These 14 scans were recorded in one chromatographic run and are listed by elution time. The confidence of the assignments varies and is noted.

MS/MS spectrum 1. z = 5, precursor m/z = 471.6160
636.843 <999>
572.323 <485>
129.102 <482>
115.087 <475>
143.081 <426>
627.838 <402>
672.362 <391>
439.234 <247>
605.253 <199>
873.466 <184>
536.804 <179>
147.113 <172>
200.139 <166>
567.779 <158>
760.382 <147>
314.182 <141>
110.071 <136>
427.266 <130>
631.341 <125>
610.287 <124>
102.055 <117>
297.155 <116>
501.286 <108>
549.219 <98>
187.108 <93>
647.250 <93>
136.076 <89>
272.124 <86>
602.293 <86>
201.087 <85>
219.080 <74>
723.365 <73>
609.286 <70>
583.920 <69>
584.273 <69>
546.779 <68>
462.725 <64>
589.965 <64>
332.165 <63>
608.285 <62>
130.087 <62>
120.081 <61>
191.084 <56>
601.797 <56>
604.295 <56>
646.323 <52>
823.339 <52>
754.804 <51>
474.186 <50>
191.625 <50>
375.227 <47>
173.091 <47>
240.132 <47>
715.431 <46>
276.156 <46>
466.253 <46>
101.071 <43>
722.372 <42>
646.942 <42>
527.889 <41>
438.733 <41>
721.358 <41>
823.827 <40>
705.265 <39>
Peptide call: KANINPAHVDSEDHM[Oxidation]ESNMAK [0.40]; or KANINPAHVDSEEHM[Oxidation]DSNMAK [0.35]; or KANINPAHVDSEDHMESNM[Oxidation]AK [0.10]
What each peak is under the best match: 102.055 = E immonium | 110.071 = H immonium | 129.102 = y1-H2O | 130.087 = y1-NH3 | 147.113 = y1 | 200.139 = b2 | 297.155 = b3-NH3 | 314.182 = b3 | 332.165 = y3-NH3 | 427.266 = b4 | 549.219 = y14 3+ | 605.253 = y16 3+ | 705.265 = y12 2+ | 754.804 = y13 2+ | 823.339 = y14 2+
Another precursor seems to contribute: AAEAAKIEGAQVEK (3+), giving 143.081 = b2 | 272.124 = b3 | 276.156 = y2 | 375.227 = y3 | 631.341 = y6 | 760.382 = y7 | 873.466 = y8

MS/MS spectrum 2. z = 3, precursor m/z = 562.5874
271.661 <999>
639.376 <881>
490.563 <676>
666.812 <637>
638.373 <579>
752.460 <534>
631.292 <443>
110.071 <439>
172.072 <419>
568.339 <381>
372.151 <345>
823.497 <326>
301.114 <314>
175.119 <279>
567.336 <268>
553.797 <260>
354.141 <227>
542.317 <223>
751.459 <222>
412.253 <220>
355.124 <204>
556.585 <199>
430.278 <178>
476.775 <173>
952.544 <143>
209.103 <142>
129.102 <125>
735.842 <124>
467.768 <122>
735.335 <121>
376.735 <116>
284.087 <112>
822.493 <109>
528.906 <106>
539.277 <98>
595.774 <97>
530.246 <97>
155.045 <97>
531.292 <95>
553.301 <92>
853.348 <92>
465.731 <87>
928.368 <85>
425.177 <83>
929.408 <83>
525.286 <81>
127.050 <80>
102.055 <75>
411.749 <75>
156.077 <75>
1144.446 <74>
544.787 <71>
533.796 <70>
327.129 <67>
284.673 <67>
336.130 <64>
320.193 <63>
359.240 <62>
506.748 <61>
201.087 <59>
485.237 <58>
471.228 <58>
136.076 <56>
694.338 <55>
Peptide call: TDHAAMEC[Carbamidomethyl]IDPNRR [0.99]
Calculated mass: 1684.7410 Da; Bond coverage: 9 of 13
What each peak is: 102.055 = E immonium | 110.071 = H immonium | 175.119 = y1 | 271.661 = y4 2+ | 327.129 = int. DPN | 336.130 = b3-H2O | 354.141 = b3 | 425.177 = b4 | 465.731 = y7 2+ | 490.563 = y12 3+ | 525.286 = y4-NH3 | 528.906 = y13 3+ | 530.246 = y8 2+ | 542.317 = y4 | 556.585 = precursor-H2O 3+ | 595.774 = y9 2+ | 631.292 = y10 2+ | 666.812 = y11 2+ | 735.335 = y12 2+ | 735.842 = y12 2+ isotope | 1144.446 = b10
Another precursor seems to contribute: GNEAIAHAAIR (2+), giving 172.072 = b2 | 301.114 = b3 | 359.240 = y3 | 372.151 = b4 | 430.278 = y4 | 485.237 = b5 | 567.336 = y5 | 638.373 = y6 | 751.459 = y7 | 822.493 = y8

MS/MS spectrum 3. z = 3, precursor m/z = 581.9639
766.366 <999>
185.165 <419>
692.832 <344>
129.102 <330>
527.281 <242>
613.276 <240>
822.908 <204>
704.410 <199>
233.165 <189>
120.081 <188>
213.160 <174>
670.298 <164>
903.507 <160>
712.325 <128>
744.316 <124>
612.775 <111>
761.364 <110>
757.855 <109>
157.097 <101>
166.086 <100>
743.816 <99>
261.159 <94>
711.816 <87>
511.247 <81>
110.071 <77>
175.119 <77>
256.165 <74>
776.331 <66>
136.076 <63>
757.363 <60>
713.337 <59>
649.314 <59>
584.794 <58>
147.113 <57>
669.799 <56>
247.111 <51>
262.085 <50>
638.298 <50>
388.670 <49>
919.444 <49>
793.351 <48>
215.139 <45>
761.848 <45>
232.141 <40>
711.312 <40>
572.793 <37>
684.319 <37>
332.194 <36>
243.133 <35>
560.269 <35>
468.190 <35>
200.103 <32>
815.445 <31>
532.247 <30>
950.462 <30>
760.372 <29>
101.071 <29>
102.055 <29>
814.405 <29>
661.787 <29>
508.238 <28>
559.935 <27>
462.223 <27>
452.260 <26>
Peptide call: VLFSEDHIQETNRR [0.99]
Calculated mass: 1742.8700 Da; Bond coverage: 7 of 13
What each peak is: 101.071 = Q immonium | 102.055 = E immonium | 110.071 = H immonium | 120.081 = F immonium | 175.119 = y1 | 185.165 = a2 | 213.160 = b2 | 233.165 = int. LF-CO | 261.159 = int. LF | 462.223 = y11 3+ | 511.247 = y12 3+ | 527.281 = y8 2+ | 584.794 = y9 2+ | 649.314 = y10 2+ | 684.319 = y11-NH3 2+ | 692.832 = y11 2+ | 757.363 = y12-H2O 2+ | 757.855 = y12-NH3 2+ | 766.366 = y12 2+ | 822.908 = y13 2+

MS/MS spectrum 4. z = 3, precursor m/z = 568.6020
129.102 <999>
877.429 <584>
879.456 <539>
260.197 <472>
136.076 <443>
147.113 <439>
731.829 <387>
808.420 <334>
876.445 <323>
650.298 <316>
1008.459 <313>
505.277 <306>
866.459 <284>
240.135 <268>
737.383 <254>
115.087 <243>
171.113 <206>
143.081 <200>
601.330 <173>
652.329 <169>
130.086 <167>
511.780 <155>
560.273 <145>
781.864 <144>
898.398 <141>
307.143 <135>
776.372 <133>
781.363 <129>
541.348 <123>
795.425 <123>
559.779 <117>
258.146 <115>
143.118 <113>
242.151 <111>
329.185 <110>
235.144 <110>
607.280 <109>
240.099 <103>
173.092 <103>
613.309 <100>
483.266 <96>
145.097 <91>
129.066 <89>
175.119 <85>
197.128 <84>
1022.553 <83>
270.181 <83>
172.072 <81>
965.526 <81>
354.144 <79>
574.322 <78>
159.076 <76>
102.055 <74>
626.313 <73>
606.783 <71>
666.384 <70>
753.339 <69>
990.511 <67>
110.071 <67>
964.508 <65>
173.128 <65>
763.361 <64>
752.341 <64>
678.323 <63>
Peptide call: AAVYSGEKGYEELC[Carbamidomethyl]K [0.99]
Calculated mass: 1702.7872 Da; Bond coverage: 7 of 14
What each peak is: 102.055 = E immonium | 115.087 = a2 | 129.102 = y1-H2O | 130.086 = y1-NH3 | 136.076 = Y immonium | 143.081 = b2 | 147.113 = y1 | 242.151 = b3 | 307.143 = y2 | 606.783 = y10 2+ | 650.298 = y11 2+ | 731.829 = y12 2+ | 781.363 = y13 2+ | 781.864 = y13 2+ isotope | 898.398 = y7
Another precursor seems to contribute: LGVAEKYDIK (2+), giving 171.113 = b2 | 260.197 = y2 | 270.181 = b3 | 666.384 = y5 | 795.425 = y6 | 866.459 = y7 | 876.445 = b8 | 965.526 = y8 | 1022.553 = y9

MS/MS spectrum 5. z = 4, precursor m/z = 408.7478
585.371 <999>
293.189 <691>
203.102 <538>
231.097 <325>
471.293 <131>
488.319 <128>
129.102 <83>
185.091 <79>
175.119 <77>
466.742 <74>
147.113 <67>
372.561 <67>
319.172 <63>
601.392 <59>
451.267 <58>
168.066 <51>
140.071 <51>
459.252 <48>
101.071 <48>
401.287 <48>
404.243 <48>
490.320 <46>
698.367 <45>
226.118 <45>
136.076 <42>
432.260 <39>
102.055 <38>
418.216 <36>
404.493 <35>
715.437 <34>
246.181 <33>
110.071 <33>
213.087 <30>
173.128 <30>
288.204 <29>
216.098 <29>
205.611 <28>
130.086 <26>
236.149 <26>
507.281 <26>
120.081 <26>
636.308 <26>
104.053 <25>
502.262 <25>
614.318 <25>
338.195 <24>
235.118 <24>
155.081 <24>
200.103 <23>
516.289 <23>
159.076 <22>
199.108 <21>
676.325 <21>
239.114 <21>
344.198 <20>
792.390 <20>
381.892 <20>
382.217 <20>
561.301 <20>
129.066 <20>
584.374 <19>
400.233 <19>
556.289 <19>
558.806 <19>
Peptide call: QAARPEPGKLLPQVK [0.90]
Calculated mass: 1630.9519 Da; Bond coverage: 6 of 14
What each peak is: 101.071 = a1 | 102.055 = E immonium | 129.102 = y1-H2O | 130.086 = y1-NH3 | 147.113 = y1 | 200.103 = b2 | 205.611 = b4-NH3 2+ | 236.149 = y4 2+ | 246.181 = y2 | 404.243 = precursor-H2O 4+ | 404.493 = precursor-NH3 4+ | 459.252 = b9-H2O 2+ | 471.293 = y4 | 490.320 = y9 2+ | 516.289 = b10-NH3 2+ | 584.374 = y5 | 636.308 = b6-NH3

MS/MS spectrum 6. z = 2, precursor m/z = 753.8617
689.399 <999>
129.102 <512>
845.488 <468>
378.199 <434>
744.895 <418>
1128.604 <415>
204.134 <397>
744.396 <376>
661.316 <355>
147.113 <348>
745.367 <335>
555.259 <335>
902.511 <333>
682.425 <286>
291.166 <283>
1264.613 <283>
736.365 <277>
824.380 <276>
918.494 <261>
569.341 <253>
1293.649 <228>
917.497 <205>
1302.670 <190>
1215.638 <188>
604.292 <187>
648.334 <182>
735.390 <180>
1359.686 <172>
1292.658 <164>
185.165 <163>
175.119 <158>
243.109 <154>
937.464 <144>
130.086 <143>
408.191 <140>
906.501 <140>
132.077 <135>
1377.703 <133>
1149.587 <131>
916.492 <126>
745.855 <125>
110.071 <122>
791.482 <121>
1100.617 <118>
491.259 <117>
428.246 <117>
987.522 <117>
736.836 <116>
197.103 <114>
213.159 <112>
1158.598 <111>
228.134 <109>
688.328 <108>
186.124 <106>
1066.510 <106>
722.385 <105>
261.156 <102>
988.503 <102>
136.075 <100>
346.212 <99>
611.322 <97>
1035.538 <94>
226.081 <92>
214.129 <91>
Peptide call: NQDNEDFVEKLR [0.90]
Calculated mass: 1505.7110 Da; Bond coverage: 6 of 11
What each peak is: 175.119 = y1 | 226.081 = b2-NH3 | 243.109 = b2 | 688.328 = y11-NH3 2+ | 791.482 = y6 | 906.501 = y7 | 1035.538 = y8 | 1149.587 = y9 | 1264.613 = y10

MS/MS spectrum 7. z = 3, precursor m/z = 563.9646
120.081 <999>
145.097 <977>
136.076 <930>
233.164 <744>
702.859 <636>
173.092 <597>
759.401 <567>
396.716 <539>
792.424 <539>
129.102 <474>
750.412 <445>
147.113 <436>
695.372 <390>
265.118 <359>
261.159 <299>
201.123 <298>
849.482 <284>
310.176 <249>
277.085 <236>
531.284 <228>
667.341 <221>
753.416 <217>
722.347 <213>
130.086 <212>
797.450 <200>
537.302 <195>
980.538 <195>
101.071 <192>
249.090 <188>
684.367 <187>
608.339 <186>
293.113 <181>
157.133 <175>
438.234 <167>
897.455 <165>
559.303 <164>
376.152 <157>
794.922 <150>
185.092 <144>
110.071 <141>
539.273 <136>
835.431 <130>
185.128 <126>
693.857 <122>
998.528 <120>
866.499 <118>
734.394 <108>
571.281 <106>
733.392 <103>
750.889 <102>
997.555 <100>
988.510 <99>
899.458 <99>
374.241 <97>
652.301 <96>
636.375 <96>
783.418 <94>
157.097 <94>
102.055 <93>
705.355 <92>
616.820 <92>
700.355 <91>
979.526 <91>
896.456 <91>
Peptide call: TAIATDHNITLTGAYK [0.99]
Calculated mass: 1688.8733 Da; Bond coverage: 12 of 15
What each peak is: 110.071 = H immonium | 129.102 = y1-H2O | 130.086 = y1-NH3 | 136.076 = Y immonium | 145.097 = a2 | 147.113 = y1 | 157.133 = int. AI-CO | 173.092 = b2 | 185.128 = int. AI | 310.176 = y2 | 438.234 = y4 | 559.303 = y10 2+ | 616.820 = y11 2+ | 667.341 = y12 2+ | 693.857 = y13-H2O 2+ | 702.859 = y13 2+ | 750.889 = y14-NH3 2+ | 753.416 = y7 | 759.401 = y14 2+ | 794.922 = y15 2+ | 866.499 = y8 | 980.538 = y9

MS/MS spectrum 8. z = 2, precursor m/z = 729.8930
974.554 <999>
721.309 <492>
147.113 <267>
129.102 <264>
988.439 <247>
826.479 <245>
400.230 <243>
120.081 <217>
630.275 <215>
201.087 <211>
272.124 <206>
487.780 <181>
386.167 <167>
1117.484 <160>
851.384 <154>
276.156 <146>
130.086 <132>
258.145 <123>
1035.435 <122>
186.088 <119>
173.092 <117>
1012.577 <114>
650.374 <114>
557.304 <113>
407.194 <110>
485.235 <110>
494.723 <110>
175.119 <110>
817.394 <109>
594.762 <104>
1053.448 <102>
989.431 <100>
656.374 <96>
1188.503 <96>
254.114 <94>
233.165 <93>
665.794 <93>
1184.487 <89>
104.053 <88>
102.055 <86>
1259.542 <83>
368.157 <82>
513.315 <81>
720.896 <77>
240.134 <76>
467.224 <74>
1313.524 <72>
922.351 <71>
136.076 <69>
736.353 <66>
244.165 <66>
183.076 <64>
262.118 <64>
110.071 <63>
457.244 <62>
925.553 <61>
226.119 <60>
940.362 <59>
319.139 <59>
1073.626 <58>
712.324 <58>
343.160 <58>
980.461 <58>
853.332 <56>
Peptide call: EAANVPNIHLPQR [0.99]
Calculated mass: 1457.7739 Da; Bond coverage: 8 of 12
What each peak is: 102.055 = a1 | 110.071 = H immonium | 173.092 = a2 | 175.119 = y1 | 183.076 = b2-H2O | 201.087 = b2 | 254.114 = b3-H2O | 272.124 = b3 | 368.157 = b4-H2O | 386.167 = b4 | 400.230 = y3 | 457.244 = a5 | 467.224 = b5-H2O | 485.235 = b5 | 487.780 = y8 2+ | 513.315 = y4 | 650.374 = y5 | 720.896 = precursor-H2O 2+ | 974.554 = y8 | 1073.626 = y9
Another precursor seems to contribute: FNGQSVGIVANQPK (2+), giving 147.113 = y1 | 244.165 = y2 | 262.118 = b2 | 319.139 = b3 | 557.304 = y5 | 656.374 = y6 | 826.479 = y8 | 925.553 = y9 | 1012.577 = y10

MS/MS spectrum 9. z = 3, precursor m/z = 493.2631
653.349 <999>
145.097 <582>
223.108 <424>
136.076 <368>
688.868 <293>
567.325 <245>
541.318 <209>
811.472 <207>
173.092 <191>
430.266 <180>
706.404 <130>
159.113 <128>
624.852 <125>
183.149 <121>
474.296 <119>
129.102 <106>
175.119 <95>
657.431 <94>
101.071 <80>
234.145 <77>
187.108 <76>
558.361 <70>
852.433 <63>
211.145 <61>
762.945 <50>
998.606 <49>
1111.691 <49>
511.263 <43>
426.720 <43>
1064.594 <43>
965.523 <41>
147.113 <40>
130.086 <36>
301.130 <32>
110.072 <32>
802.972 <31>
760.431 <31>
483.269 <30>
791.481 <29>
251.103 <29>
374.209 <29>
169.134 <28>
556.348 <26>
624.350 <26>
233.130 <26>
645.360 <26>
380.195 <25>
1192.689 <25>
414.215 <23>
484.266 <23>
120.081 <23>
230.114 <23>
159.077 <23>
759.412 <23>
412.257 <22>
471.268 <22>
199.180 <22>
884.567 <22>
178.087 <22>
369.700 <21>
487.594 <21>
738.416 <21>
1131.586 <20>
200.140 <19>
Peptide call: TAGDADRFGISLVR [0.99]
Calculated mass: 1476.7685 Da; Bond coverage: 6 of 13
What each peak is: 120.081 = F immonium | 145.097 = a2 | 173.092 = b2 | 175.119 = y1 | 230.114 = b3 | 567.325 = y10 2+ | 653.349 = y12 2+ | 688.868 = y13 2+ | 791.481 = y7
Another precursor seems to contribute: VSYPIYHINNIVKPVSK (4+), giving 147.113 = y1 | 187.108 = b2 | 234.145 = y2 | 430.266 = y4 | 558.361 = y5 | 657.431 = y6 | 998.606 = y9 | 1111.691 = y10

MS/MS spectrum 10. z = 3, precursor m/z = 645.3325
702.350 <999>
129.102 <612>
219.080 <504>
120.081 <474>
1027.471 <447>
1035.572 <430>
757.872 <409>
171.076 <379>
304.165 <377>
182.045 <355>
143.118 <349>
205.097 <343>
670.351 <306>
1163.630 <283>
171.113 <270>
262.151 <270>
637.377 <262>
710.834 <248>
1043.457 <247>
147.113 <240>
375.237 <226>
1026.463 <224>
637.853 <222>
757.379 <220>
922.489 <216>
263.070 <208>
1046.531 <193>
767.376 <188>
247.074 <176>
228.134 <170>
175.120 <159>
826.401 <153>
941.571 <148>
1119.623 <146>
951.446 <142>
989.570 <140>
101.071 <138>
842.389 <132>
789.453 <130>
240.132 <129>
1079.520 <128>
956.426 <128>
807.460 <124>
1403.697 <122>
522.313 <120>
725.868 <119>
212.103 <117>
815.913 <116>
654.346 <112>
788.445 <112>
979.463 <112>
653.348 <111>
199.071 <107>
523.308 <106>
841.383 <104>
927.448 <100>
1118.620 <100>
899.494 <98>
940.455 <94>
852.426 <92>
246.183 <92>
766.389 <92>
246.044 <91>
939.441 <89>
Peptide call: FGVVQPNIQSLEDKM[Oxidation]GR [0.90]
Calculated mass: 1932.9727 Da; Bond coverage: 7 of 16
What each peak is: 101.071 = Q immonium | 120.081 = F immonium | 175.120 = y1 | 205.097 = b2 | 304.165 = b3 | 670.351 = y12-CH4SO 2+ | 702.350 = y12 2+ | 757.379 = y13-H2O 2+ | 757.872 = y13-NH3 2+ | 766.389 = y13 2+ | 815.913 = y14 2+ | 951.446 = y8 | 1079.520 = y9 | 1403.697 = y12
Another precursor seems to contribute: DM[Oxidation]SNGDMFLSR (2+), giving 262.151 = y2 | 263.070 = b2 | 375.237 = y3 | 653.348 = y5 | 939.441 = y8 | 1026.463 = y9

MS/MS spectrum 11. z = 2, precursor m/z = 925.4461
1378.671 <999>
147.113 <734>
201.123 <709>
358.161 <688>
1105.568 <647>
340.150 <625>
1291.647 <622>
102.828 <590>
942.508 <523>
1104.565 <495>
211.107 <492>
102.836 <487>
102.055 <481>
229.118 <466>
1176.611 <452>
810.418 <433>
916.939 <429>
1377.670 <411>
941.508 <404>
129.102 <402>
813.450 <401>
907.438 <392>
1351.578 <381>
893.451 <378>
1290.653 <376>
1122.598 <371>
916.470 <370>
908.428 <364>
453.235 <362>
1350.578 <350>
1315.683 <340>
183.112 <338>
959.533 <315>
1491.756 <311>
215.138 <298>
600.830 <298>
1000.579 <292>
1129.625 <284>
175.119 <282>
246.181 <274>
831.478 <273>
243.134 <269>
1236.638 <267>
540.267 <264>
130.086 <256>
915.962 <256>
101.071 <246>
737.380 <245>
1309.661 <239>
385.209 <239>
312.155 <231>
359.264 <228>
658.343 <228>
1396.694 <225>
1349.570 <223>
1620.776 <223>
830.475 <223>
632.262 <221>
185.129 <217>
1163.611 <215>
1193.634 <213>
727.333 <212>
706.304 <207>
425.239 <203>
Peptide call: YGDDHVIAGYIPSAM[Oxidation]PK [0.60]
What each peak is: 129.102 = y1-H2O | 130.086 = y1-NH3 | 147.113 = y1 | 916.939 = precursor-NH3 2+ | 1163.611 = y11

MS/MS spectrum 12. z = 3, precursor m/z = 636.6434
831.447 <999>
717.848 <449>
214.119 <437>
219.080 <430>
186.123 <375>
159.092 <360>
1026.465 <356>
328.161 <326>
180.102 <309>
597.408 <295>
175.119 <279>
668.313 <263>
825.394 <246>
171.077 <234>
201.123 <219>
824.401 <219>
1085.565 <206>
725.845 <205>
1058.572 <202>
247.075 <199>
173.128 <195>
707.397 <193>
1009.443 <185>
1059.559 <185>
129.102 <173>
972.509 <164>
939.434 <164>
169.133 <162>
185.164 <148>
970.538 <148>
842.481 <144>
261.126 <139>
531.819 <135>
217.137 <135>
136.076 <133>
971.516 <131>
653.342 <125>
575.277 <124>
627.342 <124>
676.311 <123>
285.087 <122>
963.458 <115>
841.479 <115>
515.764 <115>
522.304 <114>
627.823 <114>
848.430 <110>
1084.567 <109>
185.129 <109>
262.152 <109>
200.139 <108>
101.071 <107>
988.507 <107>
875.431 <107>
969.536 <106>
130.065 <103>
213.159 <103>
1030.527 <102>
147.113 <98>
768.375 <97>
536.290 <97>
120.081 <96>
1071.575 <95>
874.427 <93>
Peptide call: LM[Oxidation]NVVGDSIDGMKELDR [0.90]
Calculated mass: 1906.9128 Da; Bond coverage: 6 of 16
What each peak is: 175.119 = y1 | 261.126 = b2 | 668.313 = y12 2+ | 717.848 = y13 2+ | 824.401 = y15 2+ | 848.430 = y7 | 963.458 = y8
Another precursor seems to contribute: DMSNGDMFLSR (2+), giving 247.075 = b2 | 262.152 = y2 | 522.304 = y4 | 653.342 = y5 | 768.375 = y6 | 825.394 = y7 | 939.434 = y8 | 1026.465 = y9

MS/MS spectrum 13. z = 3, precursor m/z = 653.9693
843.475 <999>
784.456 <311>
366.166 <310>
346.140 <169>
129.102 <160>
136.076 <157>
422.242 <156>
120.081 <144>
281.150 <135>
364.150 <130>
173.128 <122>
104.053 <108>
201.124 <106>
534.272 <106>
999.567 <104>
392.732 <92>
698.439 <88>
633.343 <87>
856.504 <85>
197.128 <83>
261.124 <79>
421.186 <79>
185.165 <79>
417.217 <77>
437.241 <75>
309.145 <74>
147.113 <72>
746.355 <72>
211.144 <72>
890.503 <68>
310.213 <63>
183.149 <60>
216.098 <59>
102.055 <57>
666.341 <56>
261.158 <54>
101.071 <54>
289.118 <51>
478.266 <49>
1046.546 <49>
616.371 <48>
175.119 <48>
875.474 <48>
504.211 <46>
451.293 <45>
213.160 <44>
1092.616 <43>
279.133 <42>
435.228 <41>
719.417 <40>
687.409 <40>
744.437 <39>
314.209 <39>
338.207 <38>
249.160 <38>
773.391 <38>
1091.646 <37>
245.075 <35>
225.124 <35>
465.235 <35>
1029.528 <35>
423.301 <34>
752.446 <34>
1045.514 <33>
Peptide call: [Gln->pyro-Glu]-QIDEC[Carbamidomethyl]DNNLMQELAKR [0.90]
Calculated mass: 1958.8826 Da; Bond coverage: 7 of 15
What each peak is: 101.071 = Q immonium | 102.055 = E immonium | 104.053 = M immonium | 175.119 = y1 | 197.128 = a2 | 225.124 = b2 | 616.371 = y5 | 666.341 = y11 2+ | 744.437 = y6 | 746.355 = y12 2+ | 875.474 = y7

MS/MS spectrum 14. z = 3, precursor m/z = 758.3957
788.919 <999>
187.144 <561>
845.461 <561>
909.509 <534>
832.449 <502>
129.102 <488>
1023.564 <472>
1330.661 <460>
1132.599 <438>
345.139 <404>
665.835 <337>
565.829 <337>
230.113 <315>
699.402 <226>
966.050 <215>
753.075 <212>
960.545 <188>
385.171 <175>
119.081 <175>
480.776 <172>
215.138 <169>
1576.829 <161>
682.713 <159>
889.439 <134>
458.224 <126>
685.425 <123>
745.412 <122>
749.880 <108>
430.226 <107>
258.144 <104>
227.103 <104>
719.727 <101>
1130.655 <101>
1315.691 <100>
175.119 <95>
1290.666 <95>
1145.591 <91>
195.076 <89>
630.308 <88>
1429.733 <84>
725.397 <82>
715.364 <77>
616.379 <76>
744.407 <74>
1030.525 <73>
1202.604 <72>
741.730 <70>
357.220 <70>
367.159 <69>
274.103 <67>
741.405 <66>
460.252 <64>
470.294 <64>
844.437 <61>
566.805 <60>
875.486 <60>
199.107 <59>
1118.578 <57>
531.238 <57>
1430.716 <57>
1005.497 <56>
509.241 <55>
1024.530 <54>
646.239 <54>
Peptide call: TLSDAVSAVVPGFDNDPIAEKK [0.60]
What each peak is: 129.102 = y1-H2O | 187.144 = a2 | 215.138 = b2 | 665.835 = y12 2+ | 685.425 = y6 | 715.364 = y13 2+ | 844.437 = b9 | 1330.661 = y12 | 1429.733 = y13
Another precursor seems to contribute: TQDIKLPSFDGLKSENIITR (3+), giving 175.119 = y1 | 230.113 = b2 | 345.139 = b3 | 458.224 = b4 | 616.379 = y5 | 699.402 = b6 | 832.449 = y7 | 960.545 = y8 | 1130.655 = y10 | 1202.604 = b11 | 1315.691 = b12 | 1576.829 = y14

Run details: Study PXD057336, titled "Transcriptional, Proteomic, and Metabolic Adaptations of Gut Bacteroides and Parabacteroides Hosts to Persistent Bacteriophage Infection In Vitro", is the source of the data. The protease used was trypsin. MS/MS on Orbitrap Exploris 480, fragmentation by HCD.